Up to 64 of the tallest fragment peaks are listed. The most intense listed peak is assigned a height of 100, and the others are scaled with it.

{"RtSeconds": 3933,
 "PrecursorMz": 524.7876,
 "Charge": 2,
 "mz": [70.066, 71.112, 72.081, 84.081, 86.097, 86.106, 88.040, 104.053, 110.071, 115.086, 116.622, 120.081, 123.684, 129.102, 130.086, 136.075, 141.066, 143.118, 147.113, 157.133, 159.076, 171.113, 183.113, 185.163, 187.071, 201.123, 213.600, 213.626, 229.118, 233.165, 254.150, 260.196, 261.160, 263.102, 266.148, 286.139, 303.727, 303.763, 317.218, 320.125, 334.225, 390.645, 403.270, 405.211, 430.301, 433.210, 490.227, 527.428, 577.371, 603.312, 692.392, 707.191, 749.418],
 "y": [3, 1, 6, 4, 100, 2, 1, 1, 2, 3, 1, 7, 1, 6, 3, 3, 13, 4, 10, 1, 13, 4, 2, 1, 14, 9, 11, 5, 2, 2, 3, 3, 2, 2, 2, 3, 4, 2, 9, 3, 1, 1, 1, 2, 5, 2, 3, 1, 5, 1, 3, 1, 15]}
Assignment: ADLGDFLGIK, confident
Molecular formula: C48H77N11O15 | Theoretical neutral mass: 1047.5601 Da | Cleavages seen: 8 of 9 | Protein's organism: Fructobacillus tropaeoli | Neutral mass: 1047.561 Da
Fragment annotation:
- imm K-NH3, 84.081
- imm L/I, 86.097
- imm D, 88.040
- imm F, 120.081
- y1-H2O, 129.102
- y1-NH3, 130.086
- internal LG-CO, 143.118
- y1, 147.113
- a2, 159.076
- internal LG, 171.113
- b2, 187.071
- internal DL-CO, 201.123
- internal DL, 229.118
- internal FL-CO, 233.165
- y2, 260.196
- internal FL, 261.160
- internal DF, 263.102
- internal DLG, 286.139
- y3, 317.218
- internal GDF, 320.125
- y4, 430.301
- internal LGDF, 433.210
- y5, 577.371
- y6, 692.392
- y7, 749.418

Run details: The sample analysed here came from Fructobacillus tropaeoli. Sample conditions: strain: CRL 2034; material: cell-free extract; medium: MRSf; time: 24 h growth; extract: size-exclusion chromatography selenium peak fraction, trypsin digest. Peptides were produced with trypsin as the protease. Instrument and fragmentation method: Q Exactive HF, HCD.